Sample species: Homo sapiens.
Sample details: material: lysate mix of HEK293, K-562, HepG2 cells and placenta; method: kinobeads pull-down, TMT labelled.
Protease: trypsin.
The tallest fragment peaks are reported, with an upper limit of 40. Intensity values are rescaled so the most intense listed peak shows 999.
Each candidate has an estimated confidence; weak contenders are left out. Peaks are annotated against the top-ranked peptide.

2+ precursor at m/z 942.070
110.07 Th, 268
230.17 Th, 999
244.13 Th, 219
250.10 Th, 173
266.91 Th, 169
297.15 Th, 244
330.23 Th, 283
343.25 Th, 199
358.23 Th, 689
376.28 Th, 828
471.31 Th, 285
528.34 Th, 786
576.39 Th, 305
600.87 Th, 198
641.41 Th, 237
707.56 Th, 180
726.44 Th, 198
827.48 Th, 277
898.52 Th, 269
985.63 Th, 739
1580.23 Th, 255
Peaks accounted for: 230.17 whole tag | 297.15 internal-APQ | 330.23 a1 | 358.23 b1 | 376.28 y1 | 471.31 b2 | 528.34 b3 | 576.39 y3 | 641.41 b4 | 827.48 b6 | 898.52 b7 | 985.63 y7
Best hit: (tmt)-QLGIEGAPQALSIK(tmt)
Assignment confidence: firm
Other candidates: none in contention
Cleavages seen: 8 of 13
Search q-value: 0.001
Neutral mass: 1882.125 Da
Specificity: one end was not made by the enzyme
Residues whose order the peaks leave open: E5-G6, P8-L11, S12-I13